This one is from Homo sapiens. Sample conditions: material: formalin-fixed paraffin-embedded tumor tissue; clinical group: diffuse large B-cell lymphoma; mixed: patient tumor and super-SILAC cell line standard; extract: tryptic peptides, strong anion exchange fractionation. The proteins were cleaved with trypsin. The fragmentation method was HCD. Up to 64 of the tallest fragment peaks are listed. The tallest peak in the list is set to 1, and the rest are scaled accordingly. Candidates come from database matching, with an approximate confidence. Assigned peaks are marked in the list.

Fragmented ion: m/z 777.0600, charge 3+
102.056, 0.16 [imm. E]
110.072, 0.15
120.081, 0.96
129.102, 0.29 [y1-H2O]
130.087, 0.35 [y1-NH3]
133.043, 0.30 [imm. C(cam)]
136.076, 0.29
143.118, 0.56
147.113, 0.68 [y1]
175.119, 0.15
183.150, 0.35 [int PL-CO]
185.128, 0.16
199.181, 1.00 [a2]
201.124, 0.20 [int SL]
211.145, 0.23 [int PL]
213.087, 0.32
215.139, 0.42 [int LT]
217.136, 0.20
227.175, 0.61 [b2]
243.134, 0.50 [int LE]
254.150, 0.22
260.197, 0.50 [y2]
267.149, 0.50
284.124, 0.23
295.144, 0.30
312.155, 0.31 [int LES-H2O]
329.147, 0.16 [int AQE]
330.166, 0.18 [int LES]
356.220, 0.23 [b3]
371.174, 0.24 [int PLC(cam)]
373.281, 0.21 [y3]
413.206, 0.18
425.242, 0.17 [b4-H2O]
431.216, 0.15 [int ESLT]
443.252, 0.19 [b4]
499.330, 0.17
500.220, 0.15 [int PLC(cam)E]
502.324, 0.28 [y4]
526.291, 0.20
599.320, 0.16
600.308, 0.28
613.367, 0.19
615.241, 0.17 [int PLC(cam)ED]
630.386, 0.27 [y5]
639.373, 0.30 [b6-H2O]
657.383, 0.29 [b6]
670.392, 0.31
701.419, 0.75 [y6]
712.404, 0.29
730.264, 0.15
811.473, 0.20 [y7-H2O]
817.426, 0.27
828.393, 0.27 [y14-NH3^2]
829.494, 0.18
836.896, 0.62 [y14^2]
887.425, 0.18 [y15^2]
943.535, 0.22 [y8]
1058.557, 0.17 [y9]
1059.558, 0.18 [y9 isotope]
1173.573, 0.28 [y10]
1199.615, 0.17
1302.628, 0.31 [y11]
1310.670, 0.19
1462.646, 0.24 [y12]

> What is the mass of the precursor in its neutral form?
With 1.00728 as the proton mass, (m/z − 1.00728) × 3 = 2328.158 Da.

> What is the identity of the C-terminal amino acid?
K = lysine.

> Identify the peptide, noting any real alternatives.
- LLESLTPLC(cam)EDDNQAQEIIK (99%)

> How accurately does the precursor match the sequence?
theoretical_mz=777.0579; error=+2.7 ppm.

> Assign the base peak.
Ion a2 is the peak at m/z 199.181: the first 2 residues (LL), charge 1+, minus CO.